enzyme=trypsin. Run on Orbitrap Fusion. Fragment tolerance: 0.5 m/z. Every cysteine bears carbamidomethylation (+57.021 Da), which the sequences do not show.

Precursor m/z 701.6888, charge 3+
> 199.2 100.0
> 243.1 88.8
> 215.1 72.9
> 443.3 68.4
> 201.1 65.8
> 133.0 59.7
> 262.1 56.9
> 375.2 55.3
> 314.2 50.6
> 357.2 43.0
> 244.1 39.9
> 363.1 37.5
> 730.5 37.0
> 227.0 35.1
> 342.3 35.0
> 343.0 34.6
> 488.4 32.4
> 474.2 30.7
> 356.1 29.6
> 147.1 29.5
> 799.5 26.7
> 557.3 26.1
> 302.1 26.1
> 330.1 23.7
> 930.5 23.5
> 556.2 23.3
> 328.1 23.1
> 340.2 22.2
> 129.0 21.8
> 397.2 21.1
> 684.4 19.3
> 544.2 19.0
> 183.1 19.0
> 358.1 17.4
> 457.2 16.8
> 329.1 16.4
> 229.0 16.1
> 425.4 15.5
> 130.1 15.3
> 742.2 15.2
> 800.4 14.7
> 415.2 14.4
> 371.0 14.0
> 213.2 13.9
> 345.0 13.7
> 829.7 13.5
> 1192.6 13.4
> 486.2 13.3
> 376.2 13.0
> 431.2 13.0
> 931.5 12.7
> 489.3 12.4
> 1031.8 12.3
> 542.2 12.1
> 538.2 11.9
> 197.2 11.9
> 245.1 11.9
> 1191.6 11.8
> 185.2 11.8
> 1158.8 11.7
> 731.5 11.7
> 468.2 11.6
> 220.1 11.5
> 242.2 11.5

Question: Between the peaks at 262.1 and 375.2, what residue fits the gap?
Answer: The distance between the peaks is 113.1, which fits the residue mass of leucine or isoleucine (L/I), 113.1.

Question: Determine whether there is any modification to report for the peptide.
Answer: No modifications to list.

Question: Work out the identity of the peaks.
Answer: 147.1 (y1); 215.1 (a2); 243.1 (b2); 262.1 (y2); 314.2 (b3); 357.2 (y3-H2O); 375.2 (y3); 376.2 (y3 M+1); 415.2 (a4 or y7++); 443.3 (b4); 488.4 (y4); 489.3 (y4 M+1); 538.2 (b5-H2O); 556.2 (b5); 684.4 (b6); 730.5 (y6); 731.5 (y6 M+1); 799.5 (b7 or b14-H2O++); 829.7 (y7); 1191.6 (y10)

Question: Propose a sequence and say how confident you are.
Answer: IEAELQDICSDVLELLDK
Match confidence: high, 99%
Runners-up: none in contention

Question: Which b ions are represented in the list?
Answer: b2, b3, b4, b5 and b6.

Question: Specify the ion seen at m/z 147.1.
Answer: m/z 147.1 is assigned as y1, that is, the last residue (K), charge 1+.

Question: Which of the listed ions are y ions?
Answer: y1, y2, y3, y4, y6, y7 and y10.

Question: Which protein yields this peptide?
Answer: 14-3-3 protein beta/alpha (Ywhab, P35213), residues 88 to 105.